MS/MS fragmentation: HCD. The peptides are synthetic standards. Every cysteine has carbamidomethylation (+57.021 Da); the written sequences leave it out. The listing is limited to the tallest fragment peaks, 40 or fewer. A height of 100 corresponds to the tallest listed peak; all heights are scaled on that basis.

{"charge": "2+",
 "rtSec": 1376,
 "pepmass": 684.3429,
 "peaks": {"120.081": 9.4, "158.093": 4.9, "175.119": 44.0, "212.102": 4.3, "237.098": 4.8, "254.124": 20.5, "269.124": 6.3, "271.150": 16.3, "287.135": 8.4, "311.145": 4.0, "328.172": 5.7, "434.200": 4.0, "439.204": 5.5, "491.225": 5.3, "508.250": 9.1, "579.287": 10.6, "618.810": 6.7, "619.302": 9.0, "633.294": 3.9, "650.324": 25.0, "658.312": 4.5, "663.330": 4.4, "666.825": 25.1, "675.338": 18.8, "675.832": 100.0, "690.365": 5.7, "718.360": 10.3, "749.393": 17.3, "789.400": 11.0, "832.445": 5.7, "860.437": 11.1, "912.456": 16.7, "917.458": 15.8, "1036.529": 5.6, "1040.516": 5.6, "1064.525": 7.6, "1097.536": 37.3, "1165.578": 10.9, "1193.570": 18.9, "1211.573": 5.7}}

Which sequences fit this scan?
NRGQYVAAGFER (99%)

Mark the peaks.
F immonium (120.081); y1-17 (158.093); y1 (175.119); b2-17 (254.124); b2 (271.150); y2-17 (287.135); b3-17 (311.145); b3 (328.172); y3-17 (434.200); b4-17 (439.204); y4-17 (491.225); y4 (508.250); y5 (579.287); y11-17^2+ (618.810); y6-17 (633.294); y6 (650.324); precursor-18^2+ (675.338); precursor-17^2+ (675.832); a6 (690.365); b6 (718.360); y7 (749.393); b7 (789.400); a8 (832.445); b8 (860.437); y8 (912.456); b9 (917.458); a10 (1036.529); y9 (1040.516); b10 (1064.525); y10 (1097.536); a11 (1165.578); b11 (1193.570)

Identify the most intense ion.
The peak at m/z 675.832 is the ion precursor-17^2+, which here means the whole peptide after loss of ammonia.

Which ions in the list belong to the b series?
b2, b3, b6, b7, b8, b9, b10 and b11.

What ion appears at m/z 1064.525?
The peak at m/z 1064.525 is b10: the first 10 residues (NRGQYVAAGF), charge 1+.